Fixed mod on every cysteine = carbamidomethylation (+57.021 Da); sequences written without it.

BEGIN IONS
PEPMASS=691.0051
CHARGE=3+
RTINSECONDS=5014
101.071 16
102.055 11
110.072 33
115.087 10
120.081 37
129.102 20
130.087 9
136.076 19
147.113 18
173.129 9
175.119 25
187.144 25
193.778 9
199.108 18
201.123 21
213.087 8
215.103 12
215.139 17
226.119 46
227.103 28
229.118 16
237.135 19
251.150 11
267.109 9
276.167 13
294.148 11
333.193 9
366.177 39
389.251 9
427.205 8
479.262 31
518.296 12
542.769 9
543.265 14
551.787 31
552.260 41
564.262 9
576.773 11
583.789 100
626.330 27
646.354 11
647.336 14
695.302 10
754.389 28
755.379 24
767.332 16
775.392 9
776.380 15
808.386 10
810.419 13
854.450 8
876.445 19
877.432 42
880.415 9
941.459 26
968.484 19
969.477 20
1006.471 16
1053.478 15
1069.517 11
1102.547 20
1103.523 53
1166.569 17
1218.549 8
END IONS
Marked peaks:
mz,ion
175.12,y1 +R
276.17,y2 +T
389.25,y3 +I
518.30,y4 +E
647.34,y5 +Q(deam)
776.38,y6 +E
877.43,y7 +T
1006.47,y8 +E
1103.52,y9 +P
552.26,y9++
1218.55,y10 +D
237.14,b2 +VH
366.18,b3 +E
479.26,b4 +I
626.33,b5 +F
754.39,b6 +Q
968.48,b8 +VD
543.27,y9-H2O++
101.07,imm Q
102.06,imm E
110.07,imm H
120.08,imm F
Suggested sequence: VHEIFQVDPETEQ(deam)EITR, near certain, 99%
Modifications: deamidation on Q13
Calculated mass: 2069.9906 Da
Intensity explained: 42%
Backbone bonds with an ion: 15 of 16
Protein match: Envoplakin (EVPL, Q92817)
Protein's organism: Homo sapiens
Precursor neutral mass: 2069.993 Da

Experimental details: Source species: Homo sapiens. Sample conditions: material: saliva; clinical group: healthy; fraction: 7. Peptides were generated by digestion with trypsin. The fragments were produced by HCD.